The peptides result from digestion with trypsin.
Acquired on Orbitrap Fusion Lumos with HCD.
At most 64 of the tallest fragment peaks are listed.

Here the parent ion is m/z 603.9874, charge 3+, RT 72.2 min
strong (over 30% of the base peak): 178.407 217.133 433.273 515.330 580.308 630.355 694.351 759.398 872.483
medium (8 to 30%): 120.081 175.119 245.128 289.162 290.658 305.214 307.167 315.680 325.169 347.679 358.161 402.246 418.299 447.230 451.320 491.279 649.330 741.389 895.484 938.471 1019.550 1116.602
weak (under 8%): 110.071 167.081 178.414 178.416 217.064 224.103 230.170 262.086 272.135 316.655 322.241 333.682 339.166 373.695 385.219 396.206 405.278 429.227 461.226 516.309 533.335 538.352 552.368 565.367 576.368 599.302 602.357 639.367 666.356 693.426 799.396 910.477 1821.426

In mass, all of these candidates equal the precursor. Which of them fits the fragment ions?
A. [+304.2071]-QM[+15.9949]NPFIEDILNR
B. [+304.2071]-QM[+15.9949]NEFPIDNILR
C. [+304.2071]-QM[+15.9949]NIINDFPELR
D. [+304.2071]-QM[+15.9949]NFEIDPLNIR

It is A, [+304.2071]-QM[+15.9949]NPFIEDILNR.

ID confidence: 0.99
Marked peaks: imm. F at 120.08, y1 at 175.12, int. PF-CO at 217.13, int. PF at 245.13, int. M[+15.9949]N at 262.09, y2-NH3 at 272.14, y2 at 289.16, cleaved tag at 305.21, y5-NH3²⁺ at 307.17, y5²⁺ at 315.68, int. IED at 358.16, y3-NH3 at 385.22, y3 at 402.25, a1 at 405.28, b1 at 433.27, y4 at 515.33, b2-CH4SO at 516.31, b2 at 580.31, y5 at 630.36, a3 at 666.36, b3 at 694.35, y6-H2O at 741.39, y6 at 759.40, y7 at 872.48, a5 at 910.48, b5 at 938.47, y8 at 1019.55, y9 at 1116.60